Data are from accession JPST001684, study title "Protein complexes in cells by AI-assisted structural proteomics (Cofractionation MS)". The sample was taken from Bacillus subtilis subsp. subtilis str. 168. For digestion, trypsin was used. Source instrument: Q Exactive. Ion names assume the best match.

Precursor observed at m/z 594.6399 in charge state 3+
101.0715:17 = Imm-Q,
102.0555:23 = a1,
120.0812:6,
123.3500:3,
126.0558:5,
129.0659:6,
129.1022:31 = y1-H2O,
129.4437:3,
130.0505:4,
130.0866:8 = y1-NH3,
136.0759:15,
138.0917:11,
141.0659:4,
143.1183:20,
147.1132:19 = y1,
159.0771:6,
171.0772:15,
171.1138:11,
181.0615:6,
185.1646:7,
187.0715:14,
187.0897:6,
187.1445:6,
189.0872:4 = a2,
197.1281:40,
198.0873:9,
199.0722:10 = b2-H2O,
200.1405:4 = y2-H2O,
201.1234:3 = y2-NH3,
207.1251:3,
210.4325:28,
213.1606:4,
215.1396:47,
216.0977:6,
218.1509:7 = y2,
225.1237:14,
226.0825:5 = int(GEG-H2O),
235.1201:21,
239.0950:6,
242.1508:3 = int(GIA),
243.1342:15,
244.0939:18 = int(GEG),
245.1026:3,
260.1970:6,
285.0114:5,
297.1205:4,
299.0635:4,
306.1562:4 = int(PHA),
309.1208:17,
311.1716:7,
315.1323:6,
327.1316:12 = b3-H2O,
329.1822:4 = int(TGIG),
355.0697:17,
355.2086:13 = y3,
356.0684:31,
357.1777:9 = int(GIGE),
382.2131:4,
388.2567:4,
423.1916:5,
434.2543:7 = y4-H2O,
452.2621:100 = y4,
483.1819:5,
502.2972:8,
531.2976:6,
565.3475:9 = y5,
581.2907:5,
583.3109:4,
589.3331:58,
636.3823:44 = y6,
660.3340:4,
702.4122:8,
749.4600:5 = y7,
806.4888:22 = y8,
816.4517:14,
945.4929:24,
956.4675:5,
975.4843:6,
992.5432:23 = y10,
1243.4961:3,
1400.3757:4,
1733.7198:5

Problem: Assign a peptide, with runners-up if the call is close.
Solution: ESQSSTGIGEGIAIPHAK
Probability: 0.99